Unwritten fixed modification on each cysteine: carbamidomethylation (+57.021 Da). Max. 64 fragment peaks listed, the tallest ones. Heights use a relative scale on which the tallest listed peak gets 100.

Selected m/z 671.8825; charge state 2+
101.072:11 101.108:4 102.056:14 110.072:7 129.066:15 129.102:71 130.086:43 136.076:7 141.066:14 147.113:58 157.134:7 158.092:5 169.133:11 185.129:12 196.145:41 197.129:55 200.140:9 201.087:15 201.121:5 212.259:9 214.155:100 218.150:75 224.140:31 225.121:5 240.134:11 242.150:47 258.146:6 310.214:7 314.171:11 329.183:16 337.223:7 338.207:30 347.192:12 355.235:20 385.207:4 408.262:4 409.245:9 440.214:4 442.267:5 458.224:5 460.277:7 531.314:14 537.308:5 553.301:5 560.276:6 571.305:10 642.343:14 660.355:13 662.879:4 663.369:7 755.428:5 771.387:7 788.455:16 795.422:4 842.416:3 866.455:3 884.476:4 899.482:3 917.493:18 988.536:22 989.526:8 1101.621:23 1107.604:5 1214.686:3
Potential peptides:
1) QLLAEKEALEAK, firm, 99%
Modifications: none
Share of listed intensity explained: 78%
From protein: H-NS histone family protein (H16_B2256, Q0JYY6)
Location: 6-17
Taxon: Cupriavidus necator
Stretches of unproven order: Q1-L2
Peak identities: 214.155 is a2, 218.150 is y2, 129.102 is y1-H2O, 147.113 is y1, 242.150 is b2, 130.086 is y1-NH3, 224.140 is b2-H2O, 338.207 is b3-NH3, 1101.621 is y10, 988.536 is y9, 355.235 is b3, 917.493 is y8, 329.183 is y3-H2O, 788.455 is y7, 201.087 is int(AE), 642.343 is y6-H2O, 531.314 is y5, 102.056 is Imm-E, 660.355 is y6, 347.192 is y3, 185.129 is int(LA), 101.072 is a1, 240.134 is int(EK-H2O), 314.171 is int(LAE), 409.245 is b4-NH3, 200.140 is y2-H2O, 663.369 is prec-NH3++, 337.223 is b3-H2O, 157.134 is int(LA-CO), 460.277 is y4, 258.146 is int(EK), 225.121 is b2-NH3, 442.267 is y4-H2O, 458.224 is int(AEKE), 1107.604 is b10-H2O, 201.121 is y2-NH3, 537.308 is b5-H2O, 408.262 is b4-H2O, 795.422 is b7-NH3, 101.108 is Imm-K, 385.207 is int(ALEA), 662.879 is prec-H2O++, 899.482 is y8-H2O, 866.455 is b8-NH3

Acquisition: The sample is from Cupriavidus necator H16. The protease here was trypsin. Spectra from Q Exactive HF. The software merged each recognised isotope cluster into one peak at charge 1.